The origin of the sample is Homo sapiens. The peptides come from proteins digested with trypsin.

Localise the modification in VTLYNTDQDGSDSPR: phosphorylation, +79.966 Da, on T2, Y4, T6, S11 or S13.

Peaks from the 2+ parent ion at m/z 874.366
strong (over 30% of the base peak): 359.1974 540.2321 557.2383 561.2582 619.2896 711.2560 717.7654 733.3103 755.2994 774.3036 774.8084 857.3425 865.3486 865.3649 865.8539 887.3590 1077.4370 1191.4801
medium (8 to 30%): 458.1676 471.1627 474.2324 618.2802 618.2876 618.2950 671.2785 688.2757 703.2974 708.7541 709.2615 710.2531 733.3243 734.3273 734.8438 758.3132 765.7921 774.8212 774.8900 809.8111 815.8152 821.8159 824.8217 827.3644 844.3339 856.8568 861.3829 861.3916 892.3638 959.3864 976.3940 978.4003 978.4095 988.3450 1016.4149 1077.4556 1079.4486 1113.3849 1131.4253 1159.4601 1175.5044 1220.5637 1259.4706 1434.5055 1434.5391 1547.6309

When tested against y12++ at 717.7654, y13++ at 774.3036 and y13 at 1547.6309, the placement at Y4 holds and the placement at T2 does not. b4 at 557.2383, y10 at 1077.4370 and y11 at 1191.4801 can be explained by Y4 but not by T6. Putting the modification on Y4 matches y7 at 733.3103, b7 at 887.3590 and y10 at 1077.4370; putting it on S11 does not. The peptide is VTLY[+79.9663]NTDQDGSDSPR, with the modification on Y4.

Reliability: 0.99
Peak assignments:
359.1974  y3 +SPR
474.2324  y4 +D
561.2582  y5 +S
618.2876  y6 +G
733.3103  y7 +D
861.3829  y8 +Q
976.3940  y9 +D
1077.4370  y10 +T
1191.4801  y11 +N
1434.5055  y12 +Y[+79.9663]
717.7654  y12++
1547.6309  y13 +L
774.3036  y13++
824.8217  y14++ +T
557.2383  b4
671.2785  b5 +N
887.3590  b7 +TD
844.3339  y8-NH3
959.3864  y9-NH3
708.7541  y12-H2O++
709.2615  y12-NH3++
765.7921  y13-NH3++
815.8152  y14-H2O++
755.2994  b6-NH3
865.3649  prec-H2O++
865.8539  prec-NH3++
458.1676  internal TLY[+79.9663]
471.1627  internal LY[+79.9663]N
774.8084  y13++ isotope